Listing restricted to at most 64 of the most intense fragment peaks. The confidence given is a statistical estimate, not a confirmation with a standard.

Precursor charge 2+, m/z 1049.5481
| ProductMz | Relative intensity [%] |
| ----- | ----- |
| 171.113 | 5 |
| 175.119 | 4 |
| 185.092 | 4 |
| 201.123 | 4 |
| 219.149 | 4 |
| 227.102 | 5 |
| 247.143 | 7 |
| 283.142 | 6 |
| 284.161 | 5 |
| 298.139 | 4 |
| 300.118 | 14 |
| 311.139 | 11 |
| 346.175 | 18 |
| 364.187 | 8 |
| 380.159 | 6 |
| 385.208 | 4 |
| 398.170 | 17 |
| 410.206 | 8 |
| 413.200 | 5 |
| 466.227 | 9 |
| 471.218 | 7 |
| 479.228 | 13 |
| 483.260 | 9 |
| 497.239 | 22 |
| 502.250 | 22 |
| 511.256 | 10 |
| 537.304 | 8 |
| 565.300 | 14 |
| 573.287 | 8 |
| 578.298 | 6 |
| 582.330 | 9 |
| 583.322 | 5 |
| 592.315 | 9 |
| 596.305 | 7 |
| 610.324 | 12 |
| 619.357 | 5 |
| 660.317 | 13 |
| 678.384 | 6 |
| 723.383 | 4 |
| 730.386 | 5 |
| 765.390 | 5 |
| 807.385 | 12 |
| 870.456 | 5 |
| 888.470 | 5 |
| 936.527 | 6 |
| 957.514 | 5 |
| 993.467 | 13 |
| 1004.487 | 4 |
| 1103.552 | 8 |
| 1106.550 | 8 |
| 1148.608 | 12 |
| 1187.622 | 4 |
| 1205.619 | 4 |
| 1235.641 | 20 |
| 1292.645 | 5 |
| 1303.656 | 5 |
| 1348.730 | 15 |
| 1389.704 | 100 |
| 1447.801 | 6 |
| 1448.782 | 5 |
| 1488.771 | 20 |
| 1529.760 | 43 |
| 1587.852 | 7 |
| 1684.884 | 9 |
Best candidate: LSYFVVPSVIWFSAPEEK (secure, 99%)
Modified residues: none; Elemental formula: C103H148N20O27; Calculated mass: 2097.0823 Da; Error: -0.3 ppm; Neutral mass: 2097.082 Da
Fragment annotation:
- int. PS, 185.092
- b2+, 201.123
- int. FV-CO, 219.149
- int. PE, 227.102
- int. FV, 247.143
- int. YF-CO, 283.142
- int. VPS, 284.161
- int. APE, 298.139
- int. YF, 311.139
- b3-H2O+, 346.175
- b3+, 364.187
- int. SYF-H2O, 380.159
- int. SYF, 398.170
- int. YFV, 410.206
- a4+, 483.260
- int. SYFV, 497.239
- y4+, 502.250
- b4+, 511.256
- y5+, 573.287
- a5+, 582.330
- int. PSVIW, 583.322
- b5-H2O+, 592.315
- b5+, 610.324
- y6+, 660.317
- y7+, 807.385
- y8+, 993.467
- y9+, 1106.550
- y10+, 1205.619
- y11+, 1292.645
- y12+, 1389.704
- y13+, 1488.771
- y14+, 1587.852
Another precursor seems to contribute: ALPDGPVVISPDGLFPSLFR, charge 2, m/z 1049.07; its peaks: y1+ 175.119, y5+ 619.357, y8+ 936.527, y10+ 1148.608, y11+ 1235.641, y12+ 1348.730, y13+ 1447.801

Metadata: Source organism: Arabidopsis thaliana. The study asks which proteins are near the Arabidopsis FRIENDLY (FMT) protein during translation, using TurboID proximity labelling. Seedlings expressing Turbo-FMT or the Turbo-YFP control were labelled with biotin, with or without prior cycloheximide to block translation. Biotinylated proteins were purified and identified by LC-MS/MS. The sample: material: seedlings; time: 8 days growth, 6 h biotin labelling; medium: liquid medium; extract: streptavidin-purified biotinylated proteins, on-bead trypsin digest. Proteins were proteolysed with trypsin. For these measurements the instrument was Q Exactive Plus.